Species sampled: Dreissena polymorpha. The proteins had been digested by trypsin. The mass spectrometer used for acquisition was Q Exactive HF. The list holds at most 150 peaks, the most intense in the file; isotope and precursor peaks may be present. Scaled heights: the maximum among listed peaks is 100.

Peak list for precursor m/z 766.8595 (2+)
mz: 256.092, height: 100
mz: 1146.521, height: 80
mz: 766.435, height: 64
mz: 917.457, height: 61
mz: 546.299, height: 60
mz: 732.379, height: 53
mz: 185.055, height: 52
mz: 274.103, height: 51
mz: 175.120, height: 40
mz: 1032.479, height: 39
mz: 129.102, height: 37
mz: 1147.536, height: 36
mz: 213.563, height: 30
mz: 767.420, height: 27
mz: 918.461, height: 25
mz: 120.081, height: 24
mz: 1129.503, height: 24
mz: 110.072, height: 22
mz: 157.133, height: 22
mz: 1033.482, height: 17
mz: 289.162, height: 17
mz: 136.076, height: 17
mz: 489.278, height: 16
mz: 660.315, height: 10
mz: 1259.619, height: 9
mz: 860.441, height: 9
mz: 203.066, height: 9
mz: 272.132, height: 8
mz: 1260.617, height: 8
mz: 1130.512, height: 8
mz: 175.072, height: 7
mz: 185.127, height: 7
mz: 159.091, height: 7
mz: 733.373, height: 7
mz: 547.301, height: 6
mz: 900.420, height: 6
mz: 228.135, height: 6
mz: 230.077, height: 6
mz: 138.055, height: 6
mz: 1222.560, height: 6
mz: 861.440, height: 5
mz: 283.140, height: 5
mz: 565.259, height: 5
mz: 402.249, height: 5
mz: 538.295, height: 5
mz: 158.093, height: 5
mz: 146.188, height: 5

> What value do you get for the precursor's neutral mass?
The expression (m/z − 1.00728) × 2 evaluates to 1531.704 Da.

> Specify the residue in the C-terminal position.
Arginine (R).

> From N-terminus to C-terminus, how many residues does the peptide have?
Residues: 14.

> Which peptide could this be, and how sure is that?
1. DSALNDGQWGSINR (very strong)

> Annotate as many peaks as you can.
int. AL-28 at 157.133; y1-17 at 158.093; Imm-W at 159.091; a2 at 175.072; y1 at 175.120; b2-18 at 185.055; int. AL at 185.127; b2 at 203.066; int. LN at 228.135; int. ND at 230.077; b3-18 at 256.092; y2-17 at 272.132; b3 at 274.103; y2 at 289.162; y3 at 402.249; y4 at 489.278; y5 at 546.299; y5 isotope at 547.301; y10-17^2+ at 565.259; y6 at 732.379; y7 at 860.441; y7 isotope at 861.440; y8-17 at 900.420; y8 at 917.457; y8 isotope at 918.461; y9 at 1032.479; y9 isotope at 1033.482; y10-17 at 1129.503; y10-17 isotope at 1130.512; y10 at 1146.521; y11 at 1259.619; y11 isotope at 1260.617

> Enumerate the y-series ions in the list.
y1, y2, y3, y4, y5, y6, y7, y8, y9, y10 and y11.